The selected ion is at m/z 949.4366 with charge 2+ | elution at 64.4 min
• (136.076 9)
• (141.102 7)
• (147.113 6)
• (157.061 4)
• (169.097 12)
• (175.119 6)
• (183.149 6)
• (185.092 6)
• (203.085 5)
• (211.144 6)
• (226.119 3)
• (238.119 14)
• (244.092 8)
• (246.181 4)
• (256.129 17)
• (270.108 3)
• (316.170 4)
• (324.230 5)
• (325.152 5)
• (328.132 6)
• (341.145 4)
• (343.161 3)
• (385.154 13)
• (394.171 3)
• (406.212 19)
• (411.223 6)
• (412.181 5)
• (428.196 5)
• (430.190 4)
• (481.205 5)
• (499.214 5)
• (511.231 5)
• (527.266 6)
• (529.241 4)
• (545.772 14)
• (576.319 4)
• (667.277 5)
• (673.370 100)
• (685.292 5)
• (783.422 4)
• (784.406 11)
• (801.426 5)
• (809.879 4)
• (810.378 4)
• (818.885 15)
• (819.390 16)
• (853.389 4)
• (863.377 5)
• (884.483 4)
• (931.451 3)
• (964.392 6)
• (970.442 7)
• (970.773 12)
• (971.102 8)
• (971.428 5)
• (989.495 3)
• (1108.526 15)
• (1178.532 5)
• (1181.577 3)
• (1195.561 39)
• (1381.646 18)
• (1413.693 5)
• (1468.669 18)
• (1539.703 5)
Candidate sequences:
1) SSSPASWSC[+57.0215]FQPGLC[+57.0215]VK (99%)
Modified residues: carbamidomethylation on C9 and carbamidomethylation on C15; Backbone bonds with an ion: 12 of 16; Precursor neutral mass: 1896.859 Da
Fragment ions:
- 141.102: int PA-CO
- 147.113: y1+
- 157.061: b2-H2O+
- 169.097: int PA
- 185.092: int SP
- 226.119: int QP
- 238.119: int SPA-H2O
- 244.092: b3-H2O+
- 246.181: y2+
- 256.129: int SPA
- 341.145: b4-H2O+
- 343.161: int SSPA
- 406.212: y3+
- 412.181: b5-H2O+
- 428.196: int PGLC[+57.0215]
- 430.190: b5+
- 499.214: b6-H2O+
- 527.266: int PGLC[+57.0215]V
- 529.241: int PASWS
- 576.319: y5+
- 673.370: y6+
- 685.292: b7-H2O+
- 784.406: y7-NH3+
- 801.426: y7+
- 809.879: y14-H2O++
- 810.378: y14-NH3++
- 818.885: y14++
- 819.390: y14++ isotope
- 853.389: y15-H2O++
- 1108.526: y9+
- 1178.532: y10-NH3+
- 1195.561: y10+
- 1381.646: y11+
- 1468.669: y12+
- 1539.703: y13+

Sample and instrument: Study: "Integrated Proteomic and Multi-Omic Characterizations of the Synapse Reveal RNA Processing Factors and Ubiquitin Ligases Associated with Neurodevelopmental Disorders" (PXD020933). The study covers Homo sapiens and Mus musculus. Sample details: strain: hiPSC-derived induced neurons; material: induced neurons; time: 3 weeks; extract: postsynaptic density fraction. Proteolysis was carried out with trypsin. The instrument was Q Exactive, and the fragmentation method was HCD.